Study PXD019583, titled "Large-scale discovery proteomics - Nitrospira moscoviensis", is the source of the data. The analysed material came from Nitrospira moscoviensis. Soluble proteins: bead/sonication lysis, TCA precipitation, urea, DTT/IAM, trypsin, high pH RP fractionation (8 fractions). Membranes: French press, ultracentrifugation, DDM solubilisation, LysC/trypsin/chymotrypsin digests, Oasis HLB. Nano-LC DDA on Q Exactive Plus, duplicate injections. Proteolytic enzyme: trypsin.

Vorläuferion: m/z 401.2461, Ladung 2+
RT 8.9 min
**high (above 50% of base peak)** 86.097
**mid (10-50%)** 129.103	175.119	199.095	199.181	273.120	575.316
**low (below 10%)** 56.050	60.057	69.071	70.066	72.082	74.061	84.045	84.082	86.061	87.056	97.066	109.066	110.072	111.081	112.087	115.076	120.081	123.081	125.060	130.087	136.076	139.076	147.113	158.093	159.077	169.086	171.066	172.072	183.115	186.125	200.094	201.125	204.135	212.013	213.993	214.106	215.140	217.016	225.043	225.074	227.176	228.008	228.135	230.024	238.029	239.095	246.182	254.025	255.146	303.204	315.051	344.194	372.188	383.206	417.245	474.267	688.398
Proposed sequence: IITGNVGK (98%)
PTMs: none
Calculated monoisotopic mass: 800.4756 Da
Error: +2.5 ppm
Bond coverage: 7 of 7
Peptide ends: one end was not made by the enzyme
What each peak is:
- 72.082: imm V
- 74.061: imm T
- 84.082: imm K-NH3
- 86.097: imm L/I
- 87.056: imm N
- 129.103: y1-H2O
- 130.087: y1-NH3
- 147.113: y1
- 159.077: internal TG
- 172.072: internal GN
- 186.125: y2-H2O
- 199.181: a2
- 204.135: y2
- 215.140: internal IT
- 227.176: b2
- 273.120: internal TGN
- 303.204: y3
- 372.188: internal TGNV
- 417.245: y4
- 474.267: y5
- 575.316: y6
- 688.398: y7